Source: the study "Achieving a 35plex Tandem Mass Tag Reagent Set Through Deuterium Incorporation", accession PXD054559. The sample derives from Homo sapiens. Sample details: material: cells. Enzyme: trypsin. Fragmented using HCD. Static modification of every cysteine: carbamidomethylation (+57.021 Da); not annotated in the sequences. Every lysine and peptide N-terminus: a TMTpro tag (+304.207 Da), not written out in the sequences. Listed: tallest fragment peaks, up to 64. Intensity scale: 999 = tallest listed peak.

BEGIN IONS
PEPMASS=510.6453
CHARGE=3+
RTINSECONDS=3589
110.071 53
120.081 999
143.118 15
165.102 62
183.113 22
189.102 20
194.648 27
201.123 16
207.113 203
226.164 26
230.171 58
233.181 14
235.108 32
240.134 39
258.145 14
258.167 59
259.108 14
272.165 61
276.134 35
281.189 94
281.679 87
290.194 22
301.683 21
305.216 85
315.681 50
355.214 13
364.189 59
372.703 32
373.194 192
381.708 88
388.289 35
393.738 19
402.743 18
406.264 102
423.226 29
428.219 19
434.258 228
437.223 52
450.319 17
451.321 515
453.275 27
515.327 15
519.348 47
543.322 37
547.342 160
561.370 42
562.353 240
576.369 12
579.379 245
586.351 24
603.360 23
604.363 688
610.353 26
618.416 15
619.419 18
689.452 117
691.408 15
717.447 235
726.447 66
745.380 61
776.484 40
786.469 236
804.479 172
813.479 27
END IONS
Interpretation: ELGLSFQK
Assignment confidence: confident
Calculated monoisotopic mass: 1528.9110 Da
Mass error: +2.0 ppm
Intensity explained: 78%
Cleavages seen: 7 of 7
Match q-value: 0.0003
Precursor neutral mass: 1528.914 Da
Order not fixed by the main ion series: none
Identified fragments: 120.08 [Imm-F]; 183.11 [int(LS-H2O)]; 201.12 [int(LS)]; 207.11 [int(SF-CO)]; 226.16 [y1 2+]; 235.11 [int(SF)]; 240.13 [int(GLS-H2O)]; 258.15 [int(GLS)]; 276.13 [int(FQ)]; 281.68 [y2-NH3 2+]; 290.19 [y2 2+]; 305.22 [cleaved tag]; 355.21 [y3-NH3 2+]; 406.26 [a1]; 434.26 [b1]; 451.32 [y1]; 519.35 [a2]; 547.34 [b2]; 561.37 [y2-H2O]; 562.35 [y2-NH3]; 576.37 [a3]; 579.38 [y2]; 586.35 [b3-H2O]; 604.36 [b3]; 689.45 [a4]; 717.45 [b4]; 726.45 [y3]; 776.48 [a5]; 786.47 [b5-H2O]; 804.48 [b5]; 813.48 [y4]